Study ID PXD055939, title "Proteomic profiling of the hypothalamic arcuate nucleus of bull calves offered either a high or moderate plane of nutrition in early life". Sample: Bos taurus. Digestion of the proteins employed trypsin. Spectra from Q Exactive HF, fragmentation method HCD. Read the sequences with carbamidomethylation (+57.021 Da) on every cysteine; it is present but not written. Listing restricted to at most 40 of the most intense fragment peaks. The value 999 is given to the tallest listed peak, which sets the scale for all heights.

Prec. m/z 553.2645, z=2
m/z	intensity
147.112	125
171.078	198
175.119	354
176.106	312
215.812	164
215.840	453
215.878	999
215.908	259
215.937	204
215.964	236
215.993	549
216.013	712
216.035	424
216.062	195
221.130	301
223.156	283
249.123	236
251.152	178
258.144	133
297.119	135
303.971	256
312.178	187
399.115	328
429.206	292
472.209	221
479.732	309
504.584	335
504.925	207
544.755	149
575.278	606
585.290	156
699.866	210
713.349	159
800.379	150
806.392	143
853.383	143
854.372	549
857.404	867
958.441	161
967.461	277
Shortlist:
1) FTGSQICHR [0.99]
Mods: only the fixed ones | Calculated monoisotopic mass: 1104.5135 Da | Share of listed intensity explained: 29% | Backbone bonds with an ion: 8 of 8 | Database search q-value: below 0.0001 | Source protein: Cytochrome b-c1 complex subunit 1, mitochondrial (UQCRC1, P31800) | Protein's organism: Bos taurus
Matched peaks: {"y1": 175.119, "y2": 312.178, "y3": 472.209, "y4": 585.290, "y5": 713.349, "y6": 800.379, "y7": 857.404, "y7²⁺": 429.206, "y8": 958.441, "y8²⁺": 479.732, "b2": 249.123, "a2": 221.130, "prec-NH3²⁺": 544.755}